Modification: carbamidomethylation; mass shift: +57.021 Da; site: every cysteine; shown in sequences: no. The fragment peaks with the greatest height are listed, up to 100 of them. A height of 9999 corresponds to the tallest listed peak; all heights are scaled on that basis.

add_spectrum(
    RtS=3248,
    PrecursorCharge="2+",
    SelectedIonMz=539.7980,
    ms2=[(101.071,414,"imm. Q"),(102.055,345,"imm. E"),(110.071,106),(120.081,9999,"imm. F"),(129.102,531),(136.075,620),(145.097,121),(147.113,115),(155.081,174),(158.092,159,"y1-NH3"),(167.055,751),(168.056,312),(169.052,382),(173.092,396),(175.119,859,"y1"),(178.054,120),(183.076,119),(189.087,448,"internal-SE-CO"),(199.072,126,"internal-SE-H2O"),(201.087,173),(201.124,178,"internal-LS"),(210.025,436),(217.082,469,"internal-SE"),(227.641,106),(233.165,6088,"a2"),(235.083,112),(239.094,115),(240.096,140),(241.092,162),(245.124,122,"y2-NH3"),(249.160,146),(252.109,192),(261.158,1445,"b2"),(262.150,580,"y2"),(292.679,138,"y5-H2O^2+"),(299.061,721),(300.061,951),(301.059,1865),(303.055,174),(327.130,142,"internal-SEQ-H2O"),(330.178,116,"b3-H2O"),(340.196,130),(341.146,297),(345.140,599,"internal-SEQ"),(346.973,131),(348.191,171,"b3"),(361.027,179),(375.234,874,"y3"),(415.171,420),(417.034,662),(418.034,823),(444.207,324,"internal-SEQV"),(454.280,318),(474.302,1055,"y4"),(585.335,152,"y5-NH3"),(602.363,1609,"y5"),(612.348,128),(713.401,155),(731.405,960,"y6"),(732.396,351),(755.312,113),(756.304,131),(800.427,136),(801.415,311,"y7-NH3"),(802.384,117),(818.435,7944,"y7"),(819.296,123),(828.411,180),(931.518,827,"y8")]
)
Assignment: FLSEQVLSR
Match probability: 0.99
Modified residues: none
Calculated monoisotopic mass: 1077.5819 Da
Precursor mass error: -0.4 ppm
Share of listed intensity explained: 73%
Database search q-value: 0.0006

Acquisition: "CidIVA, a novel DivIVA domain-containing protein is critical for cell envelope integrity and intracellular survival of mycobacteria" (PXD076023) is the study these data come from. The study examines the function of DivIVA-domain proteins of Mycobacterium smegmatis, here the interaction partners of Msm5083 in lipid biogenesis. Anti-FLAG immunoprecipitates from a strain expressing 3XFLAG-tagged Msm5083 and from a control strain carrying the empty 3XFLAG vector, both grown 12 h, were compared in four biological replicates each. FLAG immunoprecipitation from cell lysates; reduction with TCEP, alkylation with iodoacetamide, trypsin digestion 16 h at 37 °C, C18 cleanup; LC-MS/MS on Orbitrap, Proteome Discoverer results. The sample: organism: Mycobacterium smegmatis; material: cell lysate immunoprecipitate; treatment: anti-FLAG pull-down; time: 12 h growth. The proteins were cleaved with trypsin. Fragmentation: HCD; instrument: orbitrap.